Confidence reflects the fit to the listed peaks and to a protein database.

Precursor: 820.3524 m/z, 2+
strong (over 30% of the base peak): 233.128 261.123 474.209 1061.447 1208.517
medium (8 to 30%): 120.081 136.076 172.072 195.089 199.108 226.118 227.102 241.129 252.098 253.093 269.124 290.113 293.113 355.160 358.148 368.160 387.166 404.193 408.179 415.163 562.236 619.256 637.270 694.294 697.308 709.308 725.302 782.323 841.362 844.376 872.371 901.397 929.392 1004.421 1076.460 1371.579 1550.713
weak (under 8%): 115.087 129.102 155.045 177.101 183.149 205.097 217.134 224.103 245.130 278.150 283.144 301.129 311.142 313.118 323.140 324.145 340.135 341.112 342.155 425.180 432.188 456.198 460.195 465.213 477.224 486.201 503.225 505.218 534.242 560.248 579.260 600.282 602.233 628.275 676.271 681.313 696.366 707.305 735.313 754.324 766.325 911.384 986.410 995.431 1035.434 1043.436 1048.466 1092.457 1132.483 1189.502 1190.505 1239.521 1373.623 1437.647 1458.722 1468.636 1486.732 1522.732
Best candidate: GNPYFGYFGYHGFGG
Confidence: 99%
Modifications: none; Molecular formula: C81H94N18O20; Theoretical neutral mass: 1638.6892 Da; Explained intensity: 57%; Bond coverage: 10 of 14; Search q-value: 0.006; Precursor neutral mass: 1638.690 Da; Order not shown by the fragments: G1-N2, H11-F13
Annotated peaks:
120.081: imm(F)
136.076: imm(Y)
155.045: b_2-NH3
172.072: b_2
177.101: internal FG-CO
195.089: internal HG
205.097: internal FG
233.128: internal PY-CO
241.129: a_3
252.098: b_3-NH3
261.123: internal PY
269.124: b_3
283.144: internal YF-CO
301.129: internal YH
311.142: internal YF
342.155: internal HGF
358.148: internal GYH
368.160: internal YFG
404.193: a_4
415.163: b_4-NH3
425.180: internal GYFG
432.188: b_4
465.213: internal PYFG
474.209: y_5
505.218: internal FGYH
579.260: b_5
619.256: b_6-NH3
628.275: internal PYFGY
637.270: y_6
694.294: y_7
754.324: b_13^2
841.362: y_8
986.410: b_9-NH3
1004.421: y_9
1061.447: y_10
1208.517: y_11
1371.579: y_12
1468.636: y_13

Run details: The biological source of the sample is Homo sapiens. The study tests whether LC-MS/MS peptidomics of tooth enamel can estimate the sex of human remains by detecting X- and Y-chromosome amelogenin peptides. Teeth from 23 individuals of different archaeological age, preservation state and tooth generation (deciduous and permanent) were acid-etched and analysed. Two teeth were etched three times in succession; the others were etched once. Enamel etched with 1.5 M HCl (three 4-min or one 10-min incubation), dried, desalted on SDB-XC StageTips; nanoLC on 50 cm C18 column, Q Exactive Plus, data-dependent HCD MS/MS. Recorded for this sample: material: tooth enamel (archaeological remains). No protease was used to prepare these peptides.